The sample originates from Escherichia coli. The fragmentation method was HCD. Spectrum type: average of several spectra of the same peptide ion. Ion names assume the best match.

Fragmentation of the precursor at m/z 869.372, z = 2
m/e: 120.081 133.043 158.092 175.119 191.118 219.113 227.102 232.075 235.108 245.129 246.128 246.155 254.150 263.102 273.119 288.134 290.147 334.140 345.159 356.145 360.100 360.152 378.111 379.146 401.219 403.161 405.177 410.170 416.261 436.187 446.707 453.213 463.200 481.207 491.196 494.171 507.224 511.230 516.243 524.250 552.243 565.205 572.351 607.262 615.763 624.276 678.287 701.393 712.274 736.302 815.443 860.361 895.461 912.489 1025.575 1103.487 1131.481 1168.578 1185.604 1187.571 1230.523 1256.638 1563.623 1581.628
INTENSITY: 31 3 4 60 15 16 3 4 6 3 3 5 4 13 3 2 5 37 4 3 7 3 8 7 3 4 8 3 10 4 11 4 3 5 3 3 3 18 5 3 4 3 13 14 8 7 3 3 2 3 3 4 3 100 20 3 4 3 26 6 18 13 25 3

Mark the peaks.
175.119 y(1), 290.147 y(2), 607.262 y(4), 736.302 y(5), 446.707 y(6)++, 511.230 y(7)++, 624.276 y(9)++, 378.111 b(3), 491.196 b(4), 1131.481 b(9), 1563.623 b(12), 158.092 y(1)-NH3, 273.119 y(2)-NH3, 1230.523 y(9)-NH3, 615.763 y(9)-NH3++, 360.100 b(3)-H2O, 463.200 a(4), 1103.487 a(9), 860.361 parent-H2O++, 356.145 internal PEE, 120.081 imm(F)

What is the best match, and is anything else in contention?
1. C(+39.99)SFLPEEREWMDR (prob. 99%)

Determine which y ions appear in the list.
y1, y2, y4, y5, y6, y7 and y9.